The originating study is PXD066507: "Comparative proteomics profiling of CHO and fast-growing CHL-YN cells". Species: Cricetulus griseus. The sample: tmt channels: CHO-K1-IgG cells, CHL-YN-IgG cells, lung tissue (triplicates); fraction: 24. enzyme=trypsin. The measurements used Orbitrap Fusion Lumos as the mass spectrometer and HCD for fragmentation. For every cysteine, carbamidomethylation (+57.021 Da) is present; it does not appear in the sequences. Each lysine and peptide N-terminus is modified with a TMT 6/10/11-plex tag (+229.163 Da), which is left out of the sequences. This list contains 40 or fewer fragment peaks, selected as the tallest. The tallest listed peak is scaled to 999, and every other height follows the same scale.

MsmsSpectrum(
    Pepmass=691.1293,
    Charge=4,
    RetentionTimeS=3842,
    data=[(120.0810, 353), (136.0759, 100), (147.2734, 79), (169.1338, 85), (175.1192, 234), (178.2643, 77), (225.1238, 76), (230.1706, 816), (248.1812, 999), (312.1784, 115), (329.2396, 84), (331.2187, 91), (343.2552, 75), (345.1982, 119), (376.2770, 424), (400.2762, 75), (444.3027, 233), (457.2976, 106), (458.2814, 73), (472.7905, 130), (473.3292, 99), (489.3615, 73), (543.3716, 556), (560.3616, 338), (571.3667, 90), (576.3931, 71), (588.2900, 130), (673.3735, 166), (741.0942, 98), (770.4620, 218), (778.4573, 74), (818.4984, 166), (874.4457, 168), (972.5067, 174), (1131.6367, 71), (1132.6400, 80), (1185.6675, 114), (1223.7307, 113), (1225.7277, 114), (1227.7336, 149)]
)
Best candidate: TLVFQPVTELKDQTDFEHR (prob. 90%)
Formula: C119[13C]8H199N29[15N]2O37 | Share of listed intensity explained: 41% | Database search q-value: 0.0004
Assignments:
230.1706 tag ion
543.3716 b3
120.0810 imm(F)
175.1192 y1
444.3027 b2
972.5067 y14^2
874.4457 y12^2
818.4984 b5
588.2900 y4
312.1784 y2
331.2187 b1